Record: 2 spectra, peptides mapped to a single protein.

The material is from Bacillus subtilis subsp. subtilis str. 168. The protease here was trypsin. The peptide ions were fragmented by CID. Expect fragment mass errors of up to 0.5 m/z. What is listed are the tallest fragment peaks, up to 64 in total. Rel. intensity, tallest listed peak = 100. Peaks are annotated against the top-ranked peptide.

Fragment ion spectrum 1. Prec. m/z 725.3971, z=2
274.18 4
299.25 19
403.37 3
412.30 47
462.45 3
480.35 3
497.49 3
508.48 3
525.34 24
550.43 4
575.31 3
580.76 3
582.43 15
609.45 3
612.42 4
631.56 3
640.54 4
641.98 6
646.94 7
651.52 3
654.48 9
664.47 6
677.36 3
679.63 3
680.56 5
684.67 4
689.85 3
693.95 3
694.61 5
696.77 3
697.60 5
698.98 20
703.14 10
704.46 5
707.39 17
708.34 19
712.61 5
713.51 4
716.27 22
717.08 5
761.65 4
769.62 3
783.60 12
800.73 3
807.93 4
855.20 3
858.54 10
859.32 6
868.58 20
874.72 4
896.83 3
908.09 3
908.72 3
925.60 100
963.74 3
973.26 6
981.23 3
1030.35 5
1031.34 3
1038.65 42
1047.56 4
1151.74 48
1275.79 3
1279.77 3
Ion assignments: 274.18 = y_2 +VR, 403.37 = y_3 +E, 550.43 = y_4 +F, 664.47 = y_5 +N, 868.58 = y_7 +FG, 925.60 = y_8 +G, 1038.65 = y_9 +I, 1151.74 = y_10 +L, 1279.77 = y_11 +Q, 640.54 = y_11 2+, 299.25 = b_2 +(cam)-IQ, 412.30 = b_3 +L, 525.34 = b_4 +I, 582.43 = b_5 +G, 1047.56 = b_9, 1275.79 = b_11 +EV, 704.46 = y_6-NH3, 508.48 = b_4-NH3, 712.61 = b_6-NH3, 769.62 = b_7-NH3, 497.49 = a_4, 716.27 = precursor-H2O 2+
Best candidate: (cam)-IQLIGFGNFEVR
Match probability: 0.85

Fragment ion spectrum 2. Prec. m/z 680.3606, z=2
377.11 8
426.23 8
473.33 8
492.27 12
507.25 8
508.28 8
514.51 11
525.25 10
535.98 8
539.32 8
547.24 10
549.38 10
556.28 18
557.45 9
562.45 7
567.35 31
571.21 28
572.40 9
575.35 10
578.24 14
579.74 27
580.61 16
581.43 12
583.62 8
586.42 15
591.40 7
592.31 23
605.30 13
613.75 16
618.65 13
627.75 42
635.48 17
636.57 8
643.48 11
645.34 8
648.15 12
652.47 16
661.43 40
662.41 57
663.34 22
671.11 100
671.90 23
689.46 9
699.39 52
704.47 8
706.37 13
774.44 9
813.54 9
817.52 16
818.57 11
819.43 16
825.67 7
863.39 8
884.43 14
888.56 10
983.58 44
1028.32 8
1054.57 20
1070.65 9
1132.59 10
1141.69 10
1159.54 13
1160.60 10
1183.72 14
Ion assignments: 377.11 = y_4, 547.24 = y_6 +AV, 661.43 = y_7 +N, 774.44 = y_8 +I, 473.33 = b_4, 586.42 = b_5 +L, 699.39 = b_6 +I, 813.54 = b_7 +N, 884.43 = b_8 +A, 983.58 = b_9 +V, 1054.57 = b_10 +A, 1183.72 = b_11 +E, 627.75 = b_12 2+ +A, 671.11 = precursor-H2O 2+
Best candidate: NKTELINAVAEAS
Match probability: 0.99

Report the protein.
DNA-binding protein HU 1 (hbs, P08821).

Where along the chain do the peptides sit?
NKTELINAVAEAS (2-14), IQLIGFGNFEVR (42-53).

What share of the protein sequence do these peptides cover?
25 of 92 residues covered (27%).